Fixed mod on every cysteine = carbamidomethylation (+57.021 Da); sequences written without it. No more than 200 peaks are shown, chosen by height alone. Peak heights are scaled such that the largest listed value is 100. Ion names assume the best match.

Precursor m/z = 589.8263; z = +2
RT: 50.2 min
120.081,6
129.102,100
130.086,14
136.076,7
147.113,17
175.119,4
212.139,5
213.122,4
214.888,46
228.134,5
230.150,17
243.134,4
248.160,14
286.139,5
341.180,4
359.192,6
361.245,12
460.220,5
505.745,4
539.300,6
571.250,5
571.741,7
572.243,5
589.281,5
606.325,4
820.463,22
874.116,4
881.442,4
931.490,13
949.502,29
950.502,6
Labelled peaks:
ion	m/z
y1 +K	147.113
y2 +T	248.160
y3 +I	361.245
y5 +NM	606.325
y7 +TI	820.463
y8 +E	949.502
y9++ +K	539.300
b2 +TK	230.150
b3 +E	359.192
b8	931.490
y1-H2O	129.102
y1-NH3	130.086
b2-H2O	212.139
b2-NH3	213.122
b3-H2O	341.180
IN internal	228.134
TINM internal	460.220
y8 13C	950.502
Ranked matches: {"TKETINMITK": 0.99}
Chemical formula: C50H91N13O17S
Theoretical neutral mass: 1177.6377 Da
Precursor error: +0.3 ppm
Cleavages seen: 7 of 9
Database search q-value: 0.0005
Residues whose order the peaks leave open: T4-I5, N6-M7

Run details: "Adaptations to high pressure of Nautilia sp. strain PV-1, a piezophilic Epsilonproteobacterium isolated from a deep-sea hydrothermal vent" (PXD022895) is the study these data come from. Taxon: Nautilia sp. PV-1. The study examines how hydrostatic pressure affects protein expression in a piezophilic, thermophilic, chemolithoautotrophic deep-sea vent bacterium. Cells were grown in a high-pressure continuous culture at high pressure (20 MPa) and low pressure, and in low-pressure batch culture, and compared by label-free spectral-counting proteomics with two biological and two technical replicates. The sample: strain: PV-1; material: cells; genome: NZ_CP026530. Proteins were cut into peptides with trypsin. Spectra from Q Exactive HF.